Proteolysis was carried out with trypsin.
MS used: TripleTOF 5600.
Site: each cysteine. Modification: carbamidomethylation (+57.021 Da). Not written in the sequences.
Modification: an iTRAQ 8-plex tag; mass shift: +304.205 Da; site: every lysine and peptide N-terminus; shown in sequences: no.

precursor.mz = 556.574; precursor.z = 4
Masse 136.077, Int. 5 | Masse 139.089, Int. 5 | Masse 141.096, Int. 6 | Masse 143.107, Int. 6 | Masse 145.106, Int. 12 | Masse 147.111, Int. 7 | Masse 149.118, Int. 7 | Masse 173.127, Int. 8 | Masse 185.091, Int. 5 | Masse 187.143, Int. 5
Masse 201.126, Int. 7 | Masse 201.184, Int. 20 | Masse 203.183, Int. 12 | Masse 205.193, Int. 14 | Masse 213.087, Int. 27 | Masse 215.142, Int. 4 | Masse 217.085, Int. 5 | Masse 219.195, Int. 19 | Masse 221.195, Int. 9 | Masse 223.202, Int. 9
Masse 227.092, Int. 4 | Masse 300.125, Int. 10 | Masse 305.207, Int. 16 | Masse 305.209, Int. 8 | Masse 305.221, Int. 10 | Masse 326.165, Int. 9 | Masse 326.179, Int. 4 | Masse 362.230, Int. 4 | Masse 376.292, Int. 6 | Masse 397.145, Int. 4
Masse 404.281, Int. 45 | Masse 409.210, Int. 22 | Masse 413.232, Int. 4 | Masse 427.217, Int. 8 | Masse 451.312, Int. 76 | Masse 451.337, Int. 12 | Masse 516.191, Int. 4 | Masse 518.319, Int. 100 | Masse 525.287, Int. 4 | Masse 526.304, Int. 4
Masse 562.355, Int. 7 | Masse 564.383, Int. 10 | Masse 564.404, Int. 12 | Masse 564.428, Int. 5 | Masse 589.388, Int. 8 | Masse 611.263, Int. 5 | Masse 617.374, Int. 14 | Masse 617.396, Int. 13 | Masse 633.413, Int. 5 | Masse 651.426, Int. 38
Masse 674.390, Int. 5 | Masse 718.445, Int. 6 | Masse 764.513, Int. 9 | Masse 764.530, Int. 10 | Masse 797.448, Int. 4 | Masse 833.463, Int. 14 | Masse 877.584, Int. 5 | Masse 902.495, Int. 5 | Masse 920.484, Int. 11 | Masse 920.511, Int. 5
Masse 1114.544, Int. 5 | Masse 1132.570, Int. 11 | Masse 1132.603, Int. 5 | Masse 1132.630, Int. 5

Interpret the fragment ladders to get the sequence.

The precursor is at m/z 556.574, its charge is 4+, and its neutral mass is 2222.267 Da.

For the y series, read from the C-terminus and start from water plus a proton (19.018):
y1 451.312: +432.294 = K(+304.21)
y2 564.404: +113.092 = L/I
y3 651.426: +87.022 = S
y4 764.513: +113.087 = L/I
y5 877.584: +113.071 = L/I
Going from the last y ion to the whole peptide (MH+): 1345.69 = an open gap

Series: b; read from: N-terminus; start: a proton (1.007):
b1 404.281: +403.274 = V with the terminal +304.21
b2 518.319: +114.038 = N
b3 617.396: +99.077 = V
b4 718.445: +101.049 = T
b5 833.463: +115.018 = D
b6 920.511: +87.048 = S

The complement of y 877.584 lies 426.19 from b 920.511: an open gap

Result: VNVTDS[gap 426.19]LLSLK, incomplete where a mass is shown. I and L are not distinguished.

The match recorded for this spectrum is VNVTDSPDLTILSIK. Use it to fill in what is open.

The gap of 426.19 is PDLT, calculated 426.211.
Its calculated mass is 2222.298 Da, and the precursor gives 2222.267.

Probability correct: 99%
Fragment annotation: y1 451.312 | y2 564.404 | y3 651.426 | y4 764.513 | y5 877.584 | b1 404.281 | b2 518.319 | b3 617.396 | b4 718.445 | b5 833.463 | b6 920.511 | b8 1132.570 | y3-H2O 633.413 | b6-H2O 902.495 | b8-H2O 1114.544 | a1 376.292 | a3 589.388 | internal SP 185.091 | internal PD 213.087 | internal PDLT 427.217 | cleaved tag 305.209